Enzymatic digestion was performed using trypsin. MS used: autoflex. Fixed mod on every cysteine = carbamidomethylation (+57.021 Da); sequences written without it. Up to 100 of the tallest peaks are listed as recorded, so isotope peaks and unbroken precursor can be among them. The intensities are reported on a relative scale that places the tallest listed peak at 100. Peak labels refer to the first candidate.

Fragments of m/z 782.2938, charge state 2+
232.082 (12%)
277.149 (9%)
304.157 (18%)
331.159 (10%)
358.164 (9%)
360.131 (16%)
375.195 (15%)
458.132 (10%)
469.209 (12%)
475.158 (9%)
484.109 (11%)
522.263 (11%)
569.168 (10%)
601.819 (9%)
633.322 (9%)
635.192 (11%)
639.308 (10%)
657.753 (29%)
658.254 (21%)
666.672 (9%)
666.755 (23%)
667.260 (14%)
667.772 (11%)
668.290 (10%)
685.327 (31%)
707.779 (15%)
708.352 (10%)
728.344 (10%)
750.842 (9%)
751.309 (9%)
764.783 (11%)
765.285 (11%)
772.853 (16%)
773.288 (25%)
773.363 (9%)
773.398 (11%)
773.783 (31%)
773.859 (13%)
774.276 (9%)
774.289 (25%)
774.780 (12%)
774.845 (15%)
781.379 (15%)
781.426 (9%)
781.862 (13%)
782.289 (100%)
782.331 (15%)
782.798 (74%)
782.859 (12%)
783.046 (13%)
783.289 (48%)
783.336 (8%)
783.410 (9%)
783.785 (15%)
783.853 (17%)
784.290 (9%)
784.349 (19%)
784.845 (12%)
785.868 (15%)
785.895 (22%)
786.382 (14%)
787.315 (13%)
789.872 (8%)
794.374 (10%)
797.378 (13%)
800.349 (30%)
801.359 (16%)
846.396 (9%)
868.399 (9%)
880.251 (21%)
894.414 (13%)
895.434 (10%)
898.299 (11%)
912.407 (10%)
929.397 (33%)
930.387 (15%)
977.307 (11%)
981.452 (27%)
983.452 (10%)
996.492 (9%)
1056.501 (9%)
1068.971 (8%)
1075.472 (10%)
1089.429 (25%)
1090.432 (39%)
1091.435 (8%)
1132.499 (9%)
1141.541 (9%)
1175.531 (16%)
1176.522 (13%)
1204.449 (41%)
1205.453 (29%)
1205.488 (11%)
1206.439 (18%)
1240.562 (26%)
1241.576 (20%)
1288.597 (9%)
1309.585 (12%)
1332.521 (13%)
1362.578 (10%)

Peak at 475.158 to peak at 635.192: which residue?
Peak-to-peak difference 160.034; matches cysteine (C) with carbamidomethylation, residue mass 160.031.

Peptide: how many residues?
12 residues.

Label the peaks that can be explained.
p(2+) 782.289, p(2+) iso1 782.798, y9 1204.449, y7 929.397, y5 685.327, p-NH3(2+) 773.783, y6 800.349, y10-H2O(2+) 657.753, y9 iso1 1205.453, p-NH3(2+) iso1 774.289, p-H2O(2+) 773.288, y8 1089.429, y10(2+) 666.755, y10-H2O(2+) iso1 658.254, y2 304.157, b3 360.131, y6 iso1 801.359, y3 375.195, y10(2+) iso1 667.260, y10 1332.521, b5 635.192, y4 522.263, y5-NH3 668.290, b4-NH3 458.132, b4 475.158, y3-NH3 358.164

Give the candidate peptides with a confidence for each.
CAQDCEDYFAER, 99%

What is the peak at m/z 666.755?
The ion y10(2+) accounts for m/z 666.755: the last 10 residues (QDCEDYFAER), charge 2+.

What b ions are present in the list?
b3, b4 and b5.

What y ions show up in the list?
y2, y3, y4, y5, y6, y7, y8, y9 and y10.